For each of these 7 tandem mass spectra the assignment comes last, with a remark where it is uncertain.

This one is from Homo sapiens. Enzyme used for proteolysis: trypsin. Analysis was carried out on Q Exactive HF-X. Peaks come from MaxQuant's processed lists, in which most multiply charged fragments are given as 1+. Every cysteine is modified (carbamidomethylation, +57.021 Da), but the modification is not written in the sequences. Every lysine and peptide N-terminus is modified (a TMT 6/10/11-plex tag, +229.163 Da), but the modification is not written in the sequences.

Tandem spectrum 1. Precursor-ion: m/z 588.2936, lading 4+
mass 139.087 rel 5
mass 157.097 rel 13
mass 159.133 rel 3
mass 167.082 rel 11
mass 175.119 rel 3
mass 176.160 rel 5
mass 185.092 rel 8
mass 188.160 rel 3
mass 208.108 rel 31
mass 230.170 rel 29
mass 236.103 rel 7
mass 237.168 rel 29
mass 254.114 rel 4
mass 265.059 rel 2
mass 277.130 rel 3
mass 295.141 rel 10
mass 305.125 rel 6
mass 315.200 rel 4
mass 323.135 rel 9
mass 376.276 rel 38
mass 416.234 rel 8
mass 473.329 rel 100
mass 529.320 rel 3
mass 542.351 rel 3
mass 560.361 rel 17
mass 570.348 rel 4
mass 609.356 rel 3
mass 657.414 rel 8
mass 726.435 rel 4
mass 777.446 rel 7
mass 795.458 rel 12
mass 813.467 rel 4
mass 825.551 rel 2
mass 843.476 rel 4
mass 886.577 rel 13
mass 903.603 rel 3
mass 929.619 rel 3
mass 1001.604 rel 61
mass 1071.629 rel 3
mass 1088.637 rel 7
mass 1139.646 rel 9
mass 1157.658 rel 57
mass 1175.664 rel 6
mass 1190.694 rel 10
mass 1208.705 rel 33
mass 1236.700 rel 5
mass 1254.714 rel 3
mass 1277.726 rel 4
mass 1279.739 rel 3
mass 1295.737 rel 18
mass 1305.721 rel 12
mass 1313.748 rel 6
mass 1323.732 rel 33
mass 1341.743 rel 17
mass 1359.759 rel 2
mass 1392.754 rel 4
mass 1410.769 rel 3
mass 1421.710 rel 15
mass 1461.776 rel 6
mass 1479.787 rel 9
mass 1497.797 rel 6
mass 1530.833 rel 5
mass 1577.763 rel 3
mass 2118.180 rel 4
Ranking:
  GEIKDSSPS(+79.97)SS(+79.97)PSPK, probability 45%
  GEIKDSS(+79.97)PSSS(+79.97)PSPK, probability 35%
  GEIKDSSPSS(+79.97)S(+79.97)PSPK, probability 15%
Same sequence; the site is what is uncertain.
Labelled peaks (top candidate): 157.097 -> int(SP-CO), 167.082 -> int(SP-H2O), 185.092 -> int(SP), 230.170 -> intact tag, 237.168 -> y2 2+, 265.059 -> int(PS(+79.97)), 376.276 -> y1, 416.234 -> b2, 473.329 -> y2, 529.320 -> b3, 542.351 -> y3-H2O, 560.361 -> y3, 657.414 -> y4, 726.435 -> y5-H3PO4, 813.467 -> y6-H3PO4, 886.577 -> b4, 1001.604 -> b5, 1088.637 -> b6, 1157.658 -> b7-H2O, 1175.664 -> b7, 1254.714 -> b8-H2O, 1341.743 -> b9-H3PO4, 1421.710 -> b9-H2O

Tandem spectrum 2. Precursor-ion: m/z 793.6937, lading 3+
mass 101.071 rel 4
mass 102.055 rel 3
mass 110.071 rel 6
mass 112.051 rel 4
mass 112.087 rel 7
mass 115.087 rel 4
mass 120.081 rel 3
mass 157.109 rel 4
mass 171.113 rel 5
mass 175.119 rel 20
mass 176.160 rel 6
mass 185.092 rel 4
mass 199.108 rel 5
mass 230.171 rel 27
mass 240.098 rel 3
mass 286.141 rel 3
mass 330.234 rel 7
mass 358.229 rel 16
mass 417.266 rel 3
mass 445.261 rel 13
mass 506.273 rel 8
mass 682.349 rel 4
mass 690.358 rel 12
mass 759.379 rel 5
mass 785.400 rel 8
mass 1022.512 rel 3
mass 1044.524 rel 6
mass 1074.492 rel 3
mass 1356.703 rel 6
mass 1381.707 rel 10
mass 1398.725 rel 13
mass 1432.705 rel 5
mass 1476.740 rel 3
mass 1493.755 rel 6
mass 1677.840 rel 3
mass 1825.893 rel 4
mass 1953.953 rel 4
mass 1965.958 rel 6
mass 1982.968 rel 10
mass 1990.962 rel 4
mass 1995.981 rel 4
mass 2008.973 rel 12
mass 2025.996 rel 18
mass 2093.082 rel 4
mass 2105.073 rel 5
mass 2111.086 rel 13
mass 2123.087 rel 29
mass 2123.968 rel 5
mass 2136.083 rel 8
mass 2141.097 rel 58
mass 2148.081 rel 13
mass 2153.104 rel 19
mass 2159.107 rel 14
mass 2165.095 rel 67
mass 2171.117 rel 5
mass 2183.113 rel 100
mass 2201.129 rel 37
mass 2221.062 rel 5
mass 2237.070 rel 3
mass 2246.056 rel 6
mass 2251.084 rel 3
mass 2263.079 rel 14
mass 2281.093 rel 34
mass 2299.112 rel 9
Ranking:
  QSPSSS(+79.97)PTRERS(+79.97)PSPSFR, probability 50%
  QSPS(+79.97)SSPTRERS(+79.97)PSPSFR, probability 20%
  QSPSS(+79.97)SPTRERS(+79.97)PSPSFR, probability 15%
Same sequence; the site is what is uncertain.
Labelled peaks (top candidate): 101.071 -> Q immonium, 102.055 -> E immonium, 112.087 -> R-NH3 immonium, 120.081 -> F immonium, 157.109 -> y1-H2O, 175.119 -> y1, 230.171 -> intact tag, 330.234 -> a1, 358.229 -> b1, 417.266 -> a2, 445.261 -> b2, 506.273 -> y4, 690.358 -> y6, 759.379 -> y7-H3PO4, 785.400 -> b6-H3PO4, 1044.524 -> y9-H3PO4, 1398.725 -> y12-H3PO4

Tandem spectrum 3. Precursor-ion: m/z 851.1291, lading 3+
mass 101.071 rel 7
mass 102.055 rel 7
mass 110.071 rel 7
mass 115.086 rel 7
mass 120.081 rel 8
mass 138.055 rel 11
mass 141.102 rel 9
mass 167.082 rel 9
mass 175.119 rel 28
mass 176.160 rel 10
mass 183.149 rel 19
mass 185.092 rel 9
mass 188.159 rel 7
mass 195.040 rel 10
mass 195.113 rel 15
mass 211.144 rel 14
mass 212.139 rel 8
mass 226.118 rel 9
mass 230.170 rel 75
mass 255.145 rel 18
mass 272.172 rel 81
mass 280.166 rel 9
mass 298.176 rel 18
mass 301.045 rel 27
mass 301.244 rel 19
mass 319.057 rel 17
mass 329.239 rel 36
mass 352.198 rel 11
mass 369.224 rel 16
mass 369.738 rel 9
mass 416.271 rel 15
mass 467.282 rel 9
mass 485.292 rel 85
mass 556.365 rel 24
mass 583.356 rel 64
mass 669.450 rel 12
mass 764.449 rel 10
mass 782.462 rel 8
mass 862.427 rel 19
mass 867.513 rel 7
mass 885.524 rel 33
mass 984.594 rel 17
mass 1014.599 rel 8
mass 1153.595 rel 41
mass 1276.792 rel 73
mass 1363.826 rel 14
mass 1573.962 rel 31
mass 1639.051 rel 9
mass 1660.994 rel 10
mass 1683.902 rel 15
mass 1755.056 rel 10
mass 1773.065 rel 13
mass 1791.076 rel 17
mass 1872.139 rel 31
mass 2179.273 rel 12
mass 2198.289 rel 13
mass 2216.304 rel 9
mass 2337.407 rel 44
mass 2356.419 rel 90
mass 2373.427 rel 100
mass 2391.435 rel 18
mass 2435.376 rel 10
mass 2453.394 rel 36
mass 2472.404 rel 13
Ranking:
  VSS(+79.97)PLSPLSPGIKS(+79.97)PTIPR, probability 95%
Share of listed intensity explained: 42%
Labelled peaks: 175.119 -> y1, 230.170 -> intact tag, 255.145 -> y2-NH3, 272.172 -> y2, 280.166 -> int(PLS-H2O), 298.176 -> int(PLS), 301.244 -> a1, 329.239 -> b1, 416.271 -> b2, 485.292 -> b3-H3PO4, 583.356 -> y5, 782.462 -> b6-H3PO4, 862.427 -> b6-H2O, 1276.792 -> y10-H3PO4, 1363.826 -> y11-H3PO4, 1573.962 -> y13-H3PO4, 1660.994 -> y14-H3PO4

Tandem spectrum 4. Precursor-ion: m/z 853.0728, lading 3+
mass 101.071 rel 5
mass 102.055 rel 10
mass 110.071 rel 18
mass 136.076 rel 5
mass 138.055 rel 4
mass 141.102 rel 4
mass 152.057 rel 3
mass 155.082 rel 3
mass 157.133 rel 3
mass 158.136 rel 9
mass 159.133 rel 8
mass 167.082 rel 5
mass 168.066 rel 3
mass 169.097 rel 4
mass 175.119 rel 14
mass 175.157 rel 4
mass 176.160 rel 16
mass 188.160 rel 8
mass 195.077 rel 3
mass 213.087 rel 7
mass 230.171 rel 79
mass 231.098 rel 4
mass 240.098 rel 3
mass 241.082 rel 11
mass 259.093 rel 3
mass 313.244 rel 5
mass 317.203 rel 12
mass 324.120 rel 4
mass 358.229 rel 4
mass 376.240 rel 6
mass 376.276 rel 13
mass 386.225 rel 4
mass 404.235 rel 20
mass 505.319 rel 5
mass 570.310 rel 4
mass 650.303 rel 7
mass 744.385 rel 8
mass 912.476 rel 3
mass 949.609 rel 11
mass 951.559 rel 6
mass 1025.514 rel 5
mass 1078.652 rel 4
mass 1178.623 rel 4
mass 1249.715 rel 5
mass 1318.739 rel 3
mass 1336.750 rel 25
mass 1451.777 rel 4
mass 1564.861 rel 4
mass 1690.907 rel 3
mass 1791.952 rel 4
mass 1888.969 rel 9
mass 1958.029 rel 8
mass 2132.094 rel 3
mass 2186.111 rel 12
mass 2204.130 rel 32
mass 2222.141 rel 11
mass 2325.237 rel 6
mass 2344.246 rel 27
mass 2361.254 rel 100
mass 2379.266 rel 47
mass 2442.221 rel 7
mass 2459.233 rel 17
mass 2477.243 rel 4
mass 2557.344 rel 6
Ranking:
  SSPS(+79.97)TGS(+79.97)LDSGNESKEK, probability 60%
  SSPS(+79.97)T(+79.97)GSLDSGNESKEK, probability 20%
  SSPST(+79.97)GS(+79.97)LDSGNESKEK, probability 5%
Same sequence; the site is what is uncertain.
Labelled peaks (top candidate): 102.055 -> E immonium, 230.171 -> intact tag, 317.203 -> b1, 376.240 -> a2, 376.276 -> y1, 386.225 -> b2-H2O, 404.235 -> b2, 505.319 -> y2, 570.310 -> b4-H3PO4, 949.609 -> y4, 1078.652 -> y5, 1249.715 -> y7, 1318.739 -> y8-H2O, 1336.750 -> y8, 1451.777 -> y9, 1564.861 -> y10, 1690.907 -> y12-H3PO4, 1791.952 -> y13-H3PO4

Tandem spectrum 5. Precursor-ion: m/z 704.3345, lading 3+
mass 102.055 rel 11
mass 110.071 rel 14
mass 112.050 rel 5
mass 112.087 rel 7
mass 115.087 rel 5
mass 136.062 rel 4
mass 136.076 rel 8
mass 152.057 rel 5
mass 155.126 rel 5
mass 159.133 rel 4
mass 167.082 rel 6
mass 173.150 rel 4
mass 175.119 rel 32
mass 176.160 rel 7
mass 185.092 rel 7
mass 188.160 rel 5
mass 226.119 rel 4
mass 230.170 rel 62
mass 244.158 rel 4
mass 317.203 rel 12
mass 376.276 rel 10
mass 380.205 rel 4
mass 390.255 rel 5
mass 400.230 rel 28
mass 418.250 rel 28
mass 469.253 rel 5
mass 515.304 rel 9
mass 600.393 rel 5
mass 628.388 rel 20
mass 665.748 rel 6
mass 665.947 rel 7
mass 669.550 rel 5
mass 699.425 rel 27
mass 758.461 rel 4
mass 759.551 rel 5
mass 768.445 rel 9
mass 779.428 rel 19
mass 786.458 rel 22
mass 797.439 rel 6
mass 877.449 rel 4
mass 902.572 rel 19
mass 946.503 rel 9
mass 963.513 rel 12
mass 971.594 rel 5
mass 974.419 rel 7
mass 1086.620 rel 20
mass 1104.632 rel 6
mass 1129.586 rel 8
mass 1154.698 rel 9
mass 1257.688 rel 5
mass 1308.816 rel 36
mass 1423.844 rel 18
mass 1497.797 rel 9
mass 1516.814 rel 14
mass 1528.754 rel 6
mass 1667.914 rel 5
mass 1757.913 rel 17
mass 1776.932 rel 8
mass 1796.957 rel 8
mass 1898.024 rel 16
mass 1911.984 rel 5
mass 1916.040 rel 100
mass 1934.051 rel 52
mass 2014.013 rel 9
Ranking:
  STPLASPS(+79.97)PSPGRS(+79.97)PQR, probability 70%
  STPLASPS(+79.97)PS(+79.97)PGRSPQR, probability 15%
  STPLASPSPS(+79.97)PGRS(+79.97)PQR, probability 10%
Same sequence; the site is what is uncertain.
Labelled peaks (top candidate): 112.087 -> R-NH3 immonium, 175.119 -> y1, 230.170 -> intact tag, 317.203 -> b1, 390.255 -> a2, 400.230 -> y3, 418.250 -> b2, 469.253 -> y4-H3PO4, 515.304 -> b3, 600.393 -> a4, 628.388 -> b4, 699.425 -> b5, 758.461 -> a6, 768.445 -> b6-H2O, 779.428 -> y7-H3PO4, 786.458 -> b6, 963.513 -> y9-H3PO4

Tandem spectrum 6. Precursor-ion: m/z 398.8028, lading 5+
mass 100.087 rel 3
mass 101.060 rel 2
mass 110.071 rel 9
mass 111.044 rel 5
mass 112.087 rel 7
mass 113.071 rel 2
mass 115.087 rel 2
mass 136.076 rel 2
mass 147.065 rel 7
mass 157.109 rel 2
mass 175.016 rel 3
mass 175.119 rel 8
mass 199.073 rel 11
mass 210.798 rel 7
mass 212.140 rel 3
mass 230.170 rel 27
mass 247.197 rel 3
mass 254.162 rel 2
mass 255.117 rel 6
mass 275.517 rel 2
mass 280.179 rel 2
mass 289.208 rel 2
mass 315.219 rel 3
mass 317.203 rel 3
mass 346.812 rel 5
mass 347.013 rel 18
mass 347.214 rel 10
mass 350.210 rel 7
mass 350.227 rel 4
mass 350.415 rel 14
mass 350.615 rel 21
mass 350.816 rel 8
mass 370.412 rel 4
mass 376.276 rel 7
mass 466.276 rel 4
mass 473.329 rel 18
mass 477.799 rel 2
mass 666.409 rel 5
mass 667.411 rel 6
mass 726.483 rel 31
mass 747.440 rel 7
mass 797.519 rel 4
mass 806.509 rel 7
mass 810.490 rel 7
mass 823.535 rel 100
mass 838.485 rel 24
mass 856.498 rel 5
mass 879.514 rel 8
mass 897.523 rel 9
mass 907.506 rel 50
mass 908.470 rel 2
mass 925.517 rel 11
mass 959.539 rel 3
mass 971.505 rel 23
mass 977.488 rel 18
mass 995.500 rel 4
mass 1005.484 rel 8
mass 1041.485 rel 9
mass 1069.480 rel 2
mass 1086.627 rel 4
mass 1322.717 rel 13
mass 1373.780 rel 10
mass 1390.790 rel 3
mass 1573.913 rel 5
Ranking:
  SGM(+15.99)RS(+79.97)RS(+79.97)PPRPK, probability 80%
  S(+79.97)GM(+15.99)RSRS(+79.97)PPRPK, probability 15%
Same sequence; the site is what is uncertain.
Labelled peaks (top candidate): 112.087 -> R-NH3 immonium, 230.170 -> intact tag, 289.208 -> a1, 315.219 -> y3 2+, 317.203 -> b1, 376.276 -> y1, 473.329 -> y2, 726.483 -> y4, 806.509 -> y5-NH3, 823.535 -> y5, 995.500 -> parent 2+, 1069.480 -> b7-H3PO4

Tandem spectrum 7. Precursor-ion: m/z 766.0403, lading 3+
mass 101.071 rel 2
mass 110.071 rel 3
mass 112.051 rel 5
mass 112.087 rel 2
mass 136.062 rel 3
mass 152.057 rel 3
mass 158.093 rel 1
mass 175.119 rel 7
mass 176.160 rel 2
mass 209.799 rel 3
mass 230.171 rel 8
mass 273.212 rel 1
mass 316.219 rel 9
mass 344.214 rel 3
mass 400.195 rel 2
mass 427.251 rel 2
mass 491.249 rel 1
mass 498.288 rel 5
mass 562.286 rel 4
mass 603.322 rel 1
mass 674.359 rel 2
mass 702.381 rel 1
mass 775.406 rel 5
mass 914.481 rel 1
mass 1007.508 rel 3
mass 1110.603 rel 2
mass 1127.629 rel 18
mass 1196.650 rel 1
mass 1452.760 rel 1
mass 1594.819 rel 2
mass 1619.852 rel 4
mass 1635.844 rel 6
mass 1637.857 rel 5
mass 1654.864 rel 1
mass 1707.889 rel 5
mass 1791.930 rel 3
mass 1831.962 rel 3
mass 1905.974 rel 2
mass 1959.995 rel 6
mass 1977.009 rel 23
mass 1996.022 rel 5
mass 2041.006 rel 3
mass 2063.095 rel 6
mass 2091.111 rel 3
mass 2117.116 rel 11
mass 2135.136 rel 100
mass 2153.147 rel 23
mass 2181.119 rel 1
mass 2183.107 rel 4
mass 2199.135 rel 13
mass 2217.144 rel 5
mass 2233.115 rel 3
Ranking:
  NM(+15.99)APSQQS(+79.97)PVRTASVNQR, probability 95%
  NM(+15.99)APS(+79.97)QQSPVRTASVNQR, probability 5%
Same sequence; the site is what is uncertain.
Share of listed intensity explained: 24%
Labelled peaks (top candidate): 101.071 -> Q immonium, 112.087 -> R-NH3 immonium, 158.093 -> y1-NH3, 175.119 -> y1, 230.171 -> intact tag, 316.219 -> a1, 344.214 -> b1, 400.195 -> y3-NH3, 427.251 -> b2-CH4SO, 491.249 -> b2, 498.288 -> b3-CH4SO, 562.286 -> b3, 603.322 -> y5, 674.359 -> y6, 775.406 -> y7, 914.481 -> y8-NH3, 1110.603 -> y10-NH3, 1127.629 -> y10, 1196.650 -> y11-H3PO4, 1452.760 -> y13-H3PO4, 1707.889 -> y16-H3PO4